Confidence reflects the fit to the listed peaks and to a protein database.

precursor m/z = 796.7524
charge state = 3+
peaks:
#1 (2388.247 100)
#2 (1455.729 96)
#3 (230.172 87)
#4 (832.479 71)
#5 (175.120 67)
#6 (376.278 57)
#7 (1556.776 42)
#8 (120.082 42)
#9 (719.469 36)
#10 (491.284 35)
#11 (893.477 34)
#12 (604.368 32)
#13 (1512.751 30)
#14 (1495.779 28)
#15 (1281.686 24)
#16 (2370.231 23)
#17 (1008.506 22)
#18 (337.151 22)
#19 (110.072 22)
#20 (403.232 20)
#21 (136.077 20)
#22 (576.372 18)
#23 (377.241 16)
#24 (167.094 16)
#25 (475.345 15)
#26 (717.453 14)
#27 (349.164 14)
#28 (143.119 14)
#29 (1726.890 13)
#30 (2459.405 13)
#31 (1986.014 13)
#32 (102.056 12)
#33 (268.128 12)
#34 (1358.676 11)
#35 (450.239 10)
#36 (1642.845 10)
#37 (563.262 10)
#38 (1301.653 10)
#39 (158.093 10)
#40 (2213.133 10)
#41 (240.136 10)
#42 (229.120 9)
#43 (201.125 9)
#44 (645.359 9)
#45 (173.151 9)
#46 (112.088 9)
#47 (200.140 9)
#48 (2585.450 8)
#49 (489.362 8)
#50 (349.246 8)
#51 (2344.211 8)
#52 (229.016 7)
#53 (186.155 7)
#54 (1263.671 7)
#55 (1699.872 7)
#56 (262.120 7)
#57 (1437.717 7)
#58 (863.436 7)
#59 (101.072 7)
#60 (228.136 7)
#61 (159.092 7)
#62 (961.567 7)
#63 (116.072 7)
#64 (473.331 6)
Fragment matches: y1 (175.12); y3 (403.23); y5 (645.36); y7 (893.48); y8 (1008.51); y10 (1301.65); y11 (1358.68); y12 (1455.73); y13 (1556.78); b1 (377.24); b2 (491.28); b3 (604.37); b4 (717.45); b5 (832.48); b9 (1281.69); b11 (1495.78); b12 (1642.85); b15 (1986.01); y1-NH3 (158.09); y12-H2O (1437.72); b9-H2O (1263.67); a1 (349.25); a3 (576.37); p (2388.25); int. NI-CO (200.14); int. ID-CO (201.13); int. NI (228.14); int. ID (229.12); int. PGH[Carbamidomethyl] (349.16); int. PGH[Carbamidomethyl]VD (563.26); Imm-E (102.06); Imm-H (110.07); Imm-R-NH3 (112.09); Imm-F (120.08); whole tag (230.17)
Proposed peptide: [TMT6plex]-FNIIDTPGH[Carbamidomethyl]VDFTIEVER
Confidence in the match: 90%
Other candidates: none
Modifications: a TMT 6/10/11-plex tag on the N-terminus and carbamidomethylation on H9; Chemical formula: C105[13C]4H167N26[15N]O33; Calculated monoisotopic mass: 2387.2324 Da; Share of listed intensity explained: 70%; Bonds covered: 15 of 17; Measured neutral mass: 2387.235 Da

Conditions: The sample was prepared from Cupriavidus necator H16. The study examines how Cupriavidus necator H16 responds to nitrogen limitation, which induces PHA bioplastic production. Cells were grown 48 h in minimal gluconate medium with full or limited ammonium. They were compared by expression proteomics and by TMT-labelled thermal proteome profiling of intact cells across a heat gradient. Sample details: strain: H16; material: cells. Proteolytic enzyme: trypsin. Mass spectrometer: Q Exactive. Peaks come from MaxQuant's processed lists, in which most multiply charged fragments are given as 1+.